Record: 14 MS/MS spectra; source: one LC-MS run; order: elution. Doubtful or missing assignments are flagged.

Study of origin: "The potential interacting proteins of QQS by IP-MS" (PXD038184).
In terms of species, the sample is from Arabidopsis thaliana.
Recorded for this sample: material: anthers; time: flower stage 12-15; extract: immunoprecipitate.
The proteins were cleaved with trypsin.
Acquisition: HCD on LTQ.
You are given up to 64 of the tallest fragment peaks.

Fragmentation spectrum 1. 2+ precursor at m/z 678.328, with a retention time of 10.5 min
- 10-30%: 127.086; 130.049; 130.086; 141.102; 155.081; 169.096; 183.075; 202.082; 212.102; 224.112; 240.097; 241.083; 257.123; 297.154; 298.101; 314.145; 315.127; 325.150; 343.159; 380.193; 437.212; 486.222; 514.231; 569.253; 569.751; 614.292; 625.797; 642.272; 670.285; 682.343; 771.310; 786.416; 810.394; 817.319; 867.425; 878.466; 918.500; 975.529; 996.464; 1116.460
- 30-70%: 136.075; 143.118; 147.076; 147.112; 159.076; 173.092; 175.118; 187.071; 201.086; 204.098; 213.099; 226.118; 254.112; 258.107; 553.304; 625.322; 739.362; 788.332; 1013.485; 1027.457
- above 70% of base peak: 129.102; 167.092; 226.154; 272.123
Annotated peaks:
130.049	y1-NH3
147.076	y1
173.092	a2
183.075	b2-H2O
201.086	b2
254.112	b3-H2O
257.123	y2-H2O
258.107	y2-NH3
272.123	b3
325.150	b4-H2O
343.159	b4
642.272	int PTEE[Carbamidomethyl]Q
739.362	int PKPTEE[Carbamidomethyl]
771.310	y6-NH3
788.332	y6
996.464	y8-NH3
1013.485	y8
Peptide call: EAAAPKPTEE[Carbamidomethyl]QQ, 20%; alternatively EAAAPKPTE[Carbamidomethyl]EQQ, 15%
The peaks do not settle the modification site.

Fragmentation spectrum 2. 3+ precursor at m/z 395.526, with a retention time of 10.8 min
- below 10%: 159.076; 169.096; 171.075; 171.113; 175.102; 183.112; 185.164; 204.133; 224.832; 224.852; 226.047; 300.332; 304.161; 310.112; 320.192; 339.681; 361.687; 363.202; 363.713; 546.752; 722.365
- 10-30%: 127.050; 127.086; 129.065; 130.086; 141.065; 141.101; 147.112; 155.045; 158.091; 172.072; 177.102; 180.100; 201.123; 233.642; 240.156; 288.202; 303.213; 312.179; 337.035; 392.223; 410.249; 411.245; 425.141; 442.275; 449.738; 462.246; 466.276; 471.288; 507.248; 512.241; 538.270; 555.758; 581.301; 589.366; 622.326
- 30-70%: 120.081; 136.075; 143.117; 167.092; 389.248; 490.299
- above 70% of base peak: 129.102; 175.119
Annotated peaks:
155.045	b2-NH3
158.091	y1-NH3
172.072	b2
175.119	y1
288.202	y2
389.248	y3
392.223	y6++
425.141	int DDH[Carbamidomethyl]
449.738	y7++
490.299	y4
507.248	y8++
555.758	y9-NH3++
589.366	y5
Peptide call: GNDDH[Carbamidomethyl]VTTIR, 60%; alternatively GNDD[Carbamidomethyl]HVTTIR, 15%
The peaks do not settle the modification site.

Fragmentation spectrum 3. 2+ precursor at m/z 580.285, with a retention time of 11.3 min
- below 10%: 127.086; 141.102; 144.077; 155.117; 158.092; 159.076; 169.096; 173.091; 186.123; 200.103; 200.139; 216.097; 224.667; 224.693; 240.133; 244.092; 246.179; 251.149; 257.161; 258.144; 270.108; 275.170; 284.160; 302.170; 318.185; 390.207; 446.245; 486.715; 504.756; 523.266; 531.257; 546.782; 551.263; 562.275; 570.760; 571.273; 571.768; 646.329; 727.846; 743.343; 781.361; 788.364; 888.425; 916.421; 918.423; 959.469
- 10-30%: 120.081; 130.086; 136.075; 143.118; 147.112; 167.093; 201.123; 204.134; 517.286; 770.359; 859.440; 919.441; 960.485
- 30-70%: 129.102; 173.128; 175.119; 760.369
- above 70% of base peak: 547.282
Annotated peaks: no ion series assigned
Peptide call: unknown

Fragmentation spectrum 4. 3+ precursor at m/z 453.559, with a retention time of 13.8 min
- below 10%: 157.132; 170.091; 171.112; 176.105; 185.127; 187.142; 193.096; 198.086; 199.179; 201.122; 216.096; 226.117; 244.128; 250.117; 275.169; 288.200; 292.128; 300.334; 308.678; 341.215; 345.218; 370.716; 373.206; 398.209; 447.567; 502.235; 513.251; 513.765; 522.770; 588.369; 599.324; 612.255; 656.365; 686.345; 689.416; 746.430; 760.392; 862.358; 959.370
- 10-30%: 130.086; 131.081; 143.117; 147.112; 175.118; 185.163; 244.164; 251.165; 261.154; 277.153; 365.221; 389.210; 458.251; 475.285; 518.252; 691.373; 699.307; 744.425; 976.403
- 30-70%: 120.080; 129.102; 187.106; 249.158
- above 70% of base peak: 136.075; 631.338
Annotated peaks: no ion series assigned
Peptide call: not identified

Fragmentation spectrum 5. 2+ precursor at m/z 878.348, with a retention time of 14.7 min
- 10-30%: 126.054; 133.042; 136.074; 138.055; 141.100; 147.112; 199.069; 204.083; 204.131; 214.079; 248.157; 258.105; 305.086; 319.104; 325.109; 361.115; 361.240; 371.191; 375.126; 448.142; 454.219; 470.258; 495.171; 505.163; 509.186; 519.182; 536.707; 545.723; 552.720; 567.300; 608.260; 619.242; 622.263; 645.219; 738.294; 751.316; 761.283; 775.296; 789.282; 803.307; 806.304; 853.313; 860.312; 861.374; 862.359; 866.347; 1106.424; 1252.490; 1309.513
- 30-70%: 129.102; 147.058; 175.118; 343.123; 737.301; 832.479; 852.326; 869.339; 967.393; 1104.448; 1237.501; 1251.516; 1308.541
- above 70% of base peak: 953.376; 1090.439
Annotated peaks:
133.042	imm(C(cam))
175.118	y1
319.104	b3
361.115	int GC[Propionamide]E
448.142	b4
495.171	y3
519.182	b5
536.707	y8-H2O++
545.723	y8++
608.260	y4
737.301	y5
803.307	b7
806.304	y12++
852.326	y6
869.339	prec-H2O++
953.376	y7
1090.439	y8
1237.501	y9
1308.541	y10
Peptide call: SGC[Propionamide]EAFHTDELC[Carbamidomethyl]C[Carbamidomethyl]R, 75%

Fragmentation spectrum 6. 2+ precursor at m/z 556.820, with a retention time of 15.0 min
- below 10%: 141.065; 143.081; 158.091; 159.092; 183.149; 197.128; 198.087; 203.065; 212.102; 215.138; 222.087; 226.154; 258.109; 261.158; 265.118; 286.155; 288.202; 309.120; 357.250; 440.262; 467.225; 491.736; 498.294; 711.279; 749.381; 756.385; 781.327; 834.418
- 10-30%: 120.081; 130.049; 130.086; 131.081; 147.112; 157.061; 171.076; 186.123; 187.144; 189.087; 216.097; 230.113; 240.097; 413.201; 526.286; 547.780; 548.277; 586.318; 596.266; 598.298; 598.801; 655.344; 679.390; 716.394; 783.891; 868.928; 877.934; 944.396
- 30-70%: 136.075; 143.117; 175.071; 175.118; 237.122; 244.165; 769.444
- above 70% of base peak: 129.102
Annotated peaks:
129.102	y1-H2O
130.086	y1-NH3
131.081	a1
147.112	y1
198.087	b2-H2O
216.097	b2
226.154	y2-H2O
244.165	y2
357.250	y3
756.385	b7
769.444	y7
Peptide call: [Carbamidomethyl]-TGKPSLDLPK, 70%

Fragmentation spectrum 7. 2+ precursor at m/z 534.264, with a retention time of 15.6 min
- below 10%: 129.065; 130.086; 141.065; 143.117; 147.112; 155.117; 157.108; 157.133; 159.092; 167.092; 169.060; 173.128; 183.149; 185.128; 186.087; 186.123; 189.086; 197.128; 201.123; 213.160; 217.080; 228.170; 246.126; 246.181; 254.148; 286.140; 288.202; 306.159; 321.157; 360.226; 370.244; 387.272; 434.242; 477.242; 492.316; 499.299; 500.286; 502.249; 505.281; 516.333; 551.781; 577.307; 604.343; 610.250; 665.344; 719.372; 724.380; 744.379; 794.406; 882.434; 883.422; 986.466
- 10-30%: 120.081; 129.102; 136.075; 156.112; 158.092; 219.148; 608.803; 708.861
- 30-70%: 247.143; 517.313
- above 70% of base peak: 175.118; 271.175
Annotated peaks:
129.102	y1-H2O
130.086	y1-NH3
136.075	imm(Y)
147.112	y1
158.092	a2
169.060	b2-NH3
186.087	b2
321.157	y2
434.242	y3
505.281	y4
604.343	y5
719.372	y6
882.434	y7
Peptide call: GQYDVALC[Propionamide]K, 40%

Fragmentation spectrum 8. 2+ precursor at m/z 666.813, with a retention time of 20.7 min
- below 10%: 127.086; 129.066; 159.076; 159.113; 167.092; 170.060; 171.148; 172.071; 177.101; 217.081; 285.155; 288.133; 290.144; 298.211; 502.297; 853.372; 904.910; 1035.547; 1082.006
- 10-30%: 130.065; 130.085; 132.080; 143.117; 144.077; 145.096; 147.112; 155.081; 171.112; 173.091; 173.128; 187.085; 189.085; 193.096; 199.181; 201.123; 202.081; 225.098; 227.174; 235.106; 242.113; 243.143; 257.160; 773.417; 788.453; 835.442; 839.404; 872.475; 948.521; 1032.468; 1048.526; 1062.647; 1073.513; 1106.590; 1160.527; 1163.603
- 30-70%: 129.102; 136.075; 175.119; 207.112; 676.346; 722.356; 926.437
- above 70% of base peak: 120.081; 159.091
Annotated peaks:
120.081	imm(F)
136.075	imm(Y)
145.096	a2
155.081	b2-H2O
173.091	b2
175.119	y1
242.113	b3-H2O
290.144	y2
502.297	y4
676.346	y5
839.404	y6
926.437	y7
1073.513	y8
1160.527	y9
Peptide call: ATSFSYC[Propionamide]LVDR, 90%
Molecular formula: C58H89N15O19S
Residues the ladder does not order: A1-T2, L8-V9

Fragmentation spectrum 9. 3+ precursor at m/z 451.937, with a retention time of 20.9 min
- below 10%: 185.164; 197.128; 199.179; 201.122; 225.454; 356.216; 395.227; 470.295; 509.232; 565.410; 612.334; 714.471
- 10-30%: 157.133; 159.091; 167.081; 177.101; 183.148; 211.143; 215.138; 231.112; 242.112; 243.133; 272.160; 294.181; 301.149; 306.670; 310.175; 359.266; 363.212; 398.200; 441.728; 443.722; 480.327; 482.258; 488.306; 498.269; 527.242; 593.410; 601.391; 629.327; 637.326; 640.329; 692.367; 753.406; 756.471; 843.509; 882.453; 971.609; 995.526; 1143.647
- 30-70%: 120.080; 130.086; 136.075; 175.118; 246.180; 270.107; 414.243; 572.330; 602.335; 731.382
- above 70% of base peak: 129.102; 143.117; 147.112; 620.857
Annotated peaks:
129.102	y1-H2O
130.086	y1-NH3
147.112	y1
183.148	a2
211.143	b2
246.180	y2
356.216	int EIL
359.266	y3
398.200	int PD[Carbamidomethyl]K
414.243	y10+++
470.295	y4-H2O
488.306	y4
498.269	b8++
527.242	int PD[Carbamidomethyl]KE
572.330	y9++
601.391	y5
612.334	y10-NH3++
620.857	y10++
640.329	b5
714.471	y6
753.406	b6
843.509	y7
971.609	y8
995.526	b8
1143.647	y9
Peptide call: IPD[Carbamidomethyl]KEILEIVK, 70%

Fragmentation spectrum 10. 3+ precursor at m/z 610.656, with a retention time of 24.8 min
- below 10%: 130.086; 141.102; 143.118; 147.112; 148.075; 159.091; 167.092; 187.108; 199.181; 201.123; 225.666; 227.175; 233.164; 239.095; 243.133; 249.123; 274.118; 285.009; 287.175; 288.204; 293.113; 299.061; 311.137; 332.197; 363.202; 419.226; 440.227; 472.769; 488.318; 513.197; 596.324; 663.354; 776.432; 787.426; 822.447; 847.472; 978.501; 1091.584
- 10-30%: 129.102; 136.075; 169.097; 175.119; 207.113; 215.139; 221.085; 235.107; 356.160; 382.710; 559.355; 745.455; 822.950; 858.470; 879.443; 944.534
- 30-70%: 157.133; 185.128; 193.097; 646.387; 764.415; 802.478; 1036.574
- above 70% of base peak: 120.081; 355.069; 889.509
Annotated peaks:
136.075	imm(Y)
175.119	y1
193.097	a1
356.160	a2
382.710	y7++
440.227	y8++
513.197	b3
596.324	y5
764.415	y7
879.443	y8
978.501	y9
1091.584	y10
Peptide call: [Carbamidomethyl]-YYEIILVDPAHNAVR, 55%; alternatively YYE[Carbamidomethyl]IILVDPAHNAVR, 15%
The peaks do not settle the modification site.

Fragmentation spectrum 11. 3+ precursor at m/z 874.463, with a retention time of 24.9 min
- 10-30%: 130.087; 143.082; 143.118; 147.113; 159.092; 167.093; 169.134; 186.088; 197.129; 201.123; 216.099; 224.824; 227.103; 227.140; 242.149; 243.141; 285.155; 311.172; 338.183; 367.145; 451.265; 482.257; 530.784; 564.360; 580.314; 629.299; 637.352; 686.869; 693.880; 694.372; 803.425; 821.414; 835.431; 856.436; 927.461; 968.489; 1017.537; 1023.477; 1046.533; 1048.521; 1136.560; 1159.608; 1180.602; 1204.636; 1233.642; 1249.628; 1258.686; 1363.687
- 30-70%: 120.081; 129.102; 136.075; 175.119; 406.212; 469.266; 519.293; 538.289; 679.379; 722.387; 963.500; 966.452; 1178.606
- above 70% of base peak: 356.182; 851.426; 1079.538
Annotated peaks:
136.075	imm(Y)
143.082	b2
169.134	int PV-CO
175.119	y1
186.088	int NA
197.129	int PV
242.149	b3
285.155	int VNA
311.172	b4-H2O
338.183	y2
451.265	y3
482.257	b9++
530.784	b10++
564.360	y4
580.314	b11++
679.379	y5
686.869	b13++
722.387	b14++
821.414	y15-NH3++
835.431	b8
851.426	y7
963.500	b9
966.452	y8
1046.533	y18-NH3++
1079.538	y9
1159.608	b11
1178.606	y10
1249.628	y11
1258.686	b12
1363.687	y12
Peptide call: AAVSALQH[Carbamidomethyl]QPVVNAVIDGDDIIYR, 70%

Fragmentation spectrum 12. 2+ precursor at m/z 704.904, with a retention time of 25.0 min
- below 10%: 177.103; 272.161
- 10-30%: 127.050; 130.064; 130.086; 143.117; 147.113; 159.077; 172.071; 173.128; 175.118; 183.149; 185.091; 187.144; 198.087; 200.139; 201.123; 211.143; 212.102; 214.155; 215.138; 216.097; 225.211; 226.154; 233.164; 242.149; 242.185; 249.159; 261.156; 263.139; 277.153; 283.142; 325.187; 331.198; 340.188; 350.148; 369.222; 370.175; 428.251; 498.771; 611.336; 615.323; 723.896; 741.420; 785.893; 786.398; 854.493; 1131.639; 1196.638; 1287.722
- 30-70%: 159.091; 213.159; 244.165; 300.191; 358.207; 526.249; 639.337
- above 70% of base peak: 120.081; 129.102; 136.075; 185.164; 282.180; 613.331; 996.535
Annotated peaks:
129.102	y1-H2O
130.086	y1-NH3
147.113	y1
185.164	a2
213.159	b2
261.156	y2
282.180	b3-H2O
300.191	b3
325.187	int LPN
340.188	int PLE
358.207	y3
498.771	y8++
526.249	int PLEE[Carbamidomethyl]
639.337	int PLEE[Carbamidomethyl]L
786.398	y6
996.535	y8
Peptide call: VISIPLEE[Carbamidomethyl]LPNK, 45%; alternatively VISIPLE[Carbamidomethyl]ELPNK, 25%
The peaks do not settle the modification site.

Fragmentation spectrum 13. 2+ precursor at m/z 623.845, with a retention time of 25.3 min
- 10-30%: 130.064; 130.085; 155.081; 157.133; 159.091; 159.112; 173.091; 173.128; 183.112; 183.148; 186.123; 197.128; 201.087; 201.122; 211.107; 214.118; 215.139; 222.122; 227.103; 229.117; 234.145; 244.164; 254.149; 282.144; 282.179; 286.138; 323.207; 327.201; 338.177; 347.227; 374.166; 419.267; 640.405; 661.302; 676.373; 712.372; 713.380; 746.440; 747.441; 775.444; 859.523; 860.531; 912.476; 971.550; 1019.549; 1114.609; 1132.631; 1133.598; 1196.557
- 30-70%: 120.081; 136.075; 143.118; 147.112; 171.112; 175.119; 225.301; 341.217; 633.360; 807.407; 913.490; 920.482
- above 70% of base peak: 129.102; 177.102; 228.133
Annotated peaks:
120.081	imm(F)
129.102	y1-H2O
130.085	y1-NH3
147.112	y1
211.107	b2-NH3
228.133	b2
327.201	b3
633.360	y5
807.407	y6
920.482	y7
1019.549	y8
1133.598	y9
Peptide call: INVLC[Propionamide]PEFIK, 90%
Molecular formula: C58H95N13O15S
Residues the ladder does not order: P6-I9

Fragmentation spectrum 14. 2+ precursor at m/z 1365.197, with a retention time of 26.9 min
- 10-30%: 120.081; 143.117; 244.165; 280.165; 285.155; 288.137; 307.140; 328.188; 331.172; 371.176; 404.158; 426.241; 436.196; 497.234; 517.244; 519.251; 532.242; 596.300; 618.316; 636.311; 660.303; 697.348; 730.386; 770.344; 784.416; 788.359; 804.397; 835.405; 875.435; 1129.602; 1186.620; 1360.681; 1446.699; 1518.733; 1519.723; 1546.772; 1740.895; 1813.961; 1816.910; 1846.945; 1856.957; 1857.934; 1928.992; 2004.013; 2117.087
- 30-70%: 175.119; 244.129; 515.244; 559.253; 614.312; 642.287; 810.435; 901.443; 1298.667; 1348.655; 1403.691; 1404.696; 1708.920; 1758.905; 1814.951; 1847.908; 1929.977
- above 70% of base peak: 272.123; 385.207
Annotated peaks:
120.081	imm(F)
143.117	a1
175.119	y1
285.155	b2
497.234	b4-H2O
515.244	b4
519.251	y4
596.300	b5-H2O
614.312	b5
618.316	y5
784.416	b7
804.397	y6
875.435	y7
Peptide call: [Carbamidomethyl]-LNTEVLGVSVDSVFSHLAWVQTDR, 40%